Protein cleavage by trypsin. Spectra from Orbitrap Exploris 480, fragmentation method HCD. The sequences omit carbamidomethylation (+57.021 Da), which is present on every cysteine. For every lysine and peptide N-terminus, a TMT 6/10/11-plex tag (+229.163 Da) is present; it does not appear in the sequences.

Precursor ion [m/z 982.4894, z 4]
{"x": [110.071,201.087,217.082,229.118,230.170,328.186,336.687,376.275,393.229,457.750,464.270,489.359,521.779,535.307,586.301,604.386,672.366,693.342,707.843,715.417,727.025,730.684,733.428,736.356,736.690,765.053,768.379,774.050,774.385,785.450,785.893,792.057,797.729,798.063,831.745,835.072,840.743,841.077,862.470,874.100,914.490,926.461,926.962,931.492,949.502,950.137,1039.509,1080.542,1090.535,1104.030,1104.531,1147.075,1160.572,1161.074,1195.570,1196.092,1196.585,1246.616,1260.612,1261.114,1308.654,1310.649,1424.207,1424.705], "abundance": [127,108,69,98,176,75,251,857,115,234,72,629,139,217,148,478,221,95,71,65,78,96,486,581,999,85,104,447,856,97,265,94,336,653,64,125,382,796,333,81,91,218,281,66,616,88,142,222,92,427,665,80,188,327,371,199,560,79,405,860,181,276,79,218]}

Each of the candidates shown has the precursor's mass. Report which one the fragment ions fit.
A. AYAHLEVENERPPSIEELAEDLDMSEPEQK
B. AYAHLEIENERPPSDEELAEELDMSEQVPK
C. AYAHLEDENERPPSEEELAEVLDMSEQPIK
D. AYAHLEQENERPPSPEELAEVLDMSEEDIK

D, which is AYAHLEQENERPPSPEELAEVLDMSEEDIK. Per candidate, the matched b and y ions number 10 for A, 9 for B, 10 for C and 33 for D.

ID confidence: 0.99
Peak annotations: 376.275 -> y1 | 489.359 -> y2 | 604.386 -> y3 | 733.428 -> y4 | 862.470 -> y5 | 949.502 -> y6 | 1080.542 -> y7 | 1195.570 -> y8 | 1308.654 -> y9 | 464.270 -> b2 | 535.307 -> b3 | 672.366 -> b4 | 336.687 -> b4^2 | 785.450 -> b5 | 393.229 -> b5^2 | 914.490 -> b6 | 457.750 -> b6^2 | 521.779 -> b7^2 | 586.301 -> b8^2 | 707.843 -> b10^2 | 785.893 -> b11^2 | 926.461 -> b14^2 | 1039.509 -> b16^2 | 693.342 -> b16^3 | 1104.030 -> b17^2 | 736.356 -> b17^3 | 1160.572 -> b18^2 | 774.050 -> b18^3 | 1196.092 -> b19^2 | 797.729 -> b19^3 | 1260.612 -> b20^2 | 840.743 -> b20^3 | 1424.207 -> b23^2 | 715.417 -> y4-H2O | 931.492 -> y6-H2O | 201.087 -> internal AE | 217.082 -> internal SE | 229.118 -> internal EV | 328.186 -> internal VLD | 110.071 -> Imm-H | 230.170 -> tag ion | 736.690 -> b17^3 13C | 774.385 -> b18^3 13C | 798.063 -> b19^3 13C | 841.077 -> b20^3 13C | 926.962 -> b14^2 13C | 1104.531 -> b17^2 13C | 1161.074 -> b18^2 13C | 1261.114 -> b20^2 13C | 1424.705 -> b23^2 13C